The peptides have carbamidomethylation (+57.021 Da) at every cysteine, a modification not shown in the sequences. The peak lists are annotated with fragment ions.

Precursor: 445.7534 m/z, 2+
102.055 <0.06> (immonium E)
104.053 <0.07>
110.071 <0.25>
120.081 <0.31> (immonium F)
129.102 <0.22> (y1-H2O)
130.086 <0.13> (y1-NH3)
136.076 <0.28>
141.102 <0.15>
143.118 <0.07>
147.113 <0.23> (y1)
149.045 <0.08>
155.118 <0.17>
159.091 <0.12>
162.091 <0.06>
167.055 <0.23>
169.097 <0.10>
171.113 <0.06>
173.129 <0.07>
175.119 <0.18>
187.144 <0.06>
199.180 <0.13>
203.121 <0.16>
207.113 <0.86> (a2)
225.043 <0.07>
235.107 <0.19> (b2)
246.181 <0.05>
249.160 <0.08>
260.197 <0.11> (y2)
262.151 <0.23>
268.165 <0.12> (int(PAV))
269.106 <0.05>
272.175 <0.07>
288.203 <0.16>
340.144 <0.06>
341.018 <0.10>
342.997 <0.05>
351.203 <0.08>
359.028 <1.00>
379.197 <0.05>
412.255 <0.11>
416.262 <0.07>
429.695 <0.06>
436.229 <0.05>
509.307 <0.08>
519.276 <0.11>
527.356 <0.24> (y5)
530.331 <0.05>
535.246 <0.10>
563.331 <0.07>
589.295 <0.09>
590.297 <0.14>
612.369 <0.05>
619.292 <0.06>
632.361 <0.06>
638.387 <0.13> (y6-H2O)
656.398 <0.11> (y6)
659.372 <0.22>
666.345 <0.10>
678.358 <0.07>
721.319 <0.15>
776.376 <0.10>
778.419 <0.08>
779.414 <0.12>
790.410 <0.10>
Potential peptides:
1. SFEPAVLK, probability 99%
Theoretical neutral mass: 889.4909 Da
Explained intensity: 30%
From protein: Alpha-ketoglutarate-dependent dioxygenase FTO (FTO, Q9C0B1)
Residues: 358-365
Organism: Homo sapiens
Precursor neutral mass: 889.492 Da
Stretches of unproven order: S1-F2, P4-V6

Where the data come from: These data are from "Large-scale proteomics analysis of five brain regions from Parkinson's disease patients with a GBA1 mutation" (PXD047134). Sampled organism(s): Homo sapiens. The sample: material: brain tissue; clinical group: idiopathic Parkinson's disease. Cleavage enzyme: trypsin. Acquired on Q Exactive HF with HCD.